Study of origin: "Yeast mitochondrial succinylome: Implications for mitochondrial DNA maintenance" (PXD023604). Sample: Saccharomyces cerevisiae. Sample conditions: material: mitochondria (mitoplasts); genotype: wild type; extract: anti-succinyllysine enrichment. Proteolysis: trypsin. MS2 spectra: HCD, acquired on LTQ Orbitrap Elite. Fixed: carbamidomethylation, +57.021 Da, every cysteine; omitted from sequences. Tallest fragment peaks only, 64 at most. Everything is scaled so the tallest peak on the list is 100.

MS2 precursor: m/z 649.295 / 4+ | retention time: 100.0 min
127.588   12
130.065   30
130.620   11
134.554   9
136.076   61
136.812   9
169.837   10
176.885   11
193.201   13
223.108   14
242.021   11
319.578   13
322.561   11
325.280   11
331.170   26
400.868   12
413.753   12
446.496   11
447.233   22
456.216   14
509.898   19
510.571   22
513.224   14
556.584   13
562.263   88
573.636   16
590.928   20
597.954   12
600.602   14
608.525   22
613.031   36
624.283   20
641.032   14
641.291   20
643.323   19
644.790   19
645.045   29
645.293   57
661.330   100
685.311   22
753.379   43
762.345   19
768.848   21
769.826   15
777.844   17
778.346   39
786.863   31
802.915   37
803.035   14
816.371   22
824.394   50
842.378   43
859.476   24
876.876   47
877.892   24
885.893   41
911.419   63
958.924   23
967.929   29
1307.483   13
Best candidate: FPQQNQTK(succ)HCWQSYVDYHK
Match confidence: fairly confident
Mods: succinylation on K8
Formula: C116H160N32O35S
Intensity explained: 53%
Cleavages seen: 8 of 18
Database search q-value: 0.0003
From protein: Cytochrome c oxidase subunit 12, mitochondrial (COX12, Q01519)
Location: 18-36
Residues the ladder does not order: P2-C10, Y17-K19
Fragment annotation:
127.588   12 = ?
130.065   30 = ?
130.620   11 = ?
134.554   9 = ?
136.076   61 = Imm-Y
136.812   9 = ?
169.837   10 = ?
176.885   11 = ?
193.201   13 = ?
223.108   14 = ?
242.021   11 = ?
319.578   13 = ?
322.561   11 = ?
325.280   11 = ?
331.170   26 = y_5²⁺
400.868   12 = ?
413.753   12 = ?
446.496   11 = ?
447.233   22 = y_3
456.216   14 = y_7²⁺
509.898   19 = ?
510.571   22 = ?
513.224   14 = ?
556.584   13 = ?
562.263   88 = y_4
573.636   16 = ?
590.928   20 = b_13³⁺
597.954   12 = ?
600.602   14 = ?
608.525   22 = ?
613.031   36 = ?
624.283   20 = ?
641.032   14 = ?
641.291   20 = ?
643.323   19 = y_5-H2O
644.790   19 = prec-H2O⁴⁺
645.045   29 = prec-NH3⁴⁺
645.293   57 = b_14³⁺
661.330   100 = y_5
685.311   22 = b_10²⁺
753.379   43 = ?
762.345   19 = ?
768.848   21 = ?
769.826   15 = b_11-NH3²⁺
777.844   17 = ?
778.346   39 = b_11²⁺
786.863   31 = ?
802.915   37 = ?
803.035   14 = ?
816.371   22 = y_18³⁺
824.394   50 = y_6
842.378   43 = b_12²⁺
859.476   24 = ?
876.876   47 = b_13-H2O²⁺
877.892   24 = ?
885.893   41 = b_13²⁺
911.419   63 = y_7
958.924   23 = ?
967.929   29 = ?
1307.483   13 = ?